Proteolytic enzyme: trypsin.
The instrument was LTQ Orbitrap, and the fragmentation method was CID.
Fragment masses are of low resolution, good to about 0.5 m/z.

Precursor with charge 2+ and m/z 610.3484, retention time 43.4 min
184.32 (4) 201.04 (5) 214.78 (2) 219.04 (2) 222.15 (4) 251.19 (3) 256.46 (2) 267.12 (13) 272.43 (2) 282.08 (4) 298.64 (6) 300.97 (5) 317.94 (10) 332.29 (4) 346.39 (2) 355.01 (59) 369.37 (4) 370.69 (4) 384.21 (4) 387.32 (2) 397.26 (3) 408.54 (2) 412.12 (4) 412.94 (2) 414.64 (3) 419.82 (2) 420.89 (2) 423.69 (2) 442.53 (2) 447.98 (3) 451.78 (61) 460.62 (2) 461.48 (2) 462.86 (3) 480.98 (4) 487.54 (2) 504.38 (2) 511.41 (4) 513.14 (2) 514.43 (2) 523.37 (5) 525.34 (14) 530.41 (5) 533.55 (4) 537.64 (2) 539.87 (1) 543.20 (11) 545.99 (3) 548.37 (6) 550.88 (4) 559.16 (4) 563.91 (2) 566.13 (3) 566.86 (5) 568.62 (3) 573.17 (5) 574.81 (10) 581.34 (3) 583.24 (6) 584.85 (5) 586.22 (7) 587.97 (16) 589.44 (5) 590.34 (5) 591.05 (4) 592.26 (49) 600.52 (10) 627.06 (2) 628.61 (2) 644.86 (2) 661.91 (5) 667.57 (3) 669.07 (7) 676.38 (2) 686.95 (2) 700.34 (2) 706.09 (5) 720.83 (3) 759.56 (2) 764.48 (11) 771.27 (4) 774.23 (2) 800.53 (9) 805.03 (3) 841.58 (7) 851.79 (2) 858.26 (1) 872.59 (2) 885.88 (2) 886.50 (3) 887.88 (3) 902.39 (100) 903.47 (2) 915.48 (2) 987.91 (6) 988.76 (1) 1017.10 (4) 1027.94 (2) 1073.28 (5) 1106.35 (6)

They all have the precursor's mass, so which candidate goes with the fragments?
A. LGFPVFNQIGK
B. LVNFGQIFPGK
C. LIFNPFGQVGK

A.

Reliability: secure
Fragment annotation:
559.16	y5
706.09	y6
902.39	y8
451.78	y8++
525.34	y9++
1106.35	y10
317.94	b3
1073.28	b10
903.47	y8 13C